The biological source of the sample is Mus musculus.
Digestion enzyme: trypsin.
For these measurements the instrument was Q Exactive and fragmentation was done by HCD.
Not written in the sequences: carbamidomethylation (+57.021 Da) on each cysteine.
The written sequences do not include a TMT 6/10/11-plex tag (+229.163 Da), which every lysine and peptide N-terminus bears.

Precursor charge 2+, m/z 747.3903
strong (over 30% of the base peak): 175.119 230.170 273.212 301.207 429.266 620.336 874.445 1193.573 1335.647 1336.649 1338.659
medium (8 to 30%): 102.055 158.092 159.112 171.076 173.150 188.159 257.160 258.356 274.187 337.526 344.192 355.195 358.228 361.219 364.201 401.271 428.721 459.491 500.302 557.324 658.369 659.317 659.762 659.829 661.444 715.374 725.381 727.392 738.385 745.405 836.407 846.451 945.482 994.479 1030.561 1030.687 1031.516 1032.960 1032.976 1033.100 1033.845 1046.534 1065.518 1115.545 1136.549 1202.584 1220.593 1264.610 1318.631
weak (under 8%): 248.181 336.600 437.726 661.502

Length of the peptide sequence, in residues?
Its length is 14 residues.

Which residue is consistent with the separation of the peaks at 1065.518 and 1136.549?
The separation is 71.031, consistent with alanine (A) at residue mass 71.037.

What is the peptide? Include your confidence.
1. AGAAGTSEATSSVR (prob. 99%)

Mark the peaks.
y1 +R (175.119), y2 +V (274.187), y3 +S (361.219), y6 +ATS (620.336), y8 +SE (836.407), y10 +GT (994.479), y11 +A (1065.518), y12 +A (1136.549), y13 +G (1193.573), b1 +A (301.207), b2 +G (358.228), b3 +A (429.266), b4 +A (500.302), b5 +G (557.324), b6 +T (658.369), b7 +S (745.405), b8 +E (874.445), b9 +A (945.482), b10 +T (1046.534), b12 +SS (1220.593), y1-NH3 (158.092), y2-NH3 (257.160), y3-NH3 (344.192), b7-H2O (727.392), b11-H2O (1115.545), b12-H2O (1202.584), a1 (273.212), a3 (401.271), a8 (846.451), p-H2O++ (738.385), E immonium (102.055), whole tag (230.170)

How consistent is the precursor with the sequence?
theoretical_mz=747.3915; error=-1.6 ppm.

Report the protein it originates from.
Basal cell adhesion molecule (Bcam, Q9R069), residues 122 to 135.